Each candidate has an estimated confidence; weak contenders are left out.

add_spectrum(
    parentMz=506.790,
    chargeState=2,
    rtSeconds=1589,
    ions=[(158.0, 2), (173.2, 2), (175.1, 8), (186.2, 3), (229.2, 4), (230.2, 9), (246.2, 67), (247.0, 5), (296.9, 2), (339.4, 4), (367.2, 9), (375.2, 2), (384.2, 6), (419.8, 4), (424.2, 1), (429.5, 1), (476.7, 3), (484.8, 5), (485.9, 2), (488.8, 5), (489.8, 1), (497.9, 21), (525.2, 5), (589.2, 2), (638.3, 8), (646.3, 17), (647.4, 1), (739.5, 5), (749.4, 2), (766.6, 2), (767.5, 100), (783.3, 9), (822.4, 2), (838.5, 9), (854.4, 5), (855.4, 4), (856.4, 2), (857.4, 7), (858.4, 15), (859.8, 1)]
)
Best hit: [TMT6plex]-HGTIEAR
Posterior probability: 99%
Mods: a TMT 6/10/11-plex tag on the N-terminus
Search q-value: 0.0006
Observed mass: 1011.565 Da
Residues the ladder does not order: none
Labelled peaks: 175.1 y1; 246.2 y2; 375.2 y3; 646.3 y6; 367.2 b1; 424.2 b2; 525.2 b3; 638.3 b4; 767.5 b5; 838.5 b6; 158.0 y1-NH3; 229.2 y2-NH3; 339.4 a1; 739.5 a5; 497.9 precursor-H2O++; 647.4 y6 13C

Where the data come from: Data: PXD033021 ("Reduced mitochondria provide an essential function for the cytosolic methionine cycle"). The sample was taken from Paratrimastix pyriformis. Sample conditions: material: cells; tmt channels: differential centrifugation subcellular fractions (LOPIT). Proteins were cut into peptides with trypsin. These are CID spectra acquired on Orbitrap Fusion. Fragment tolerance: 0.5 m/z.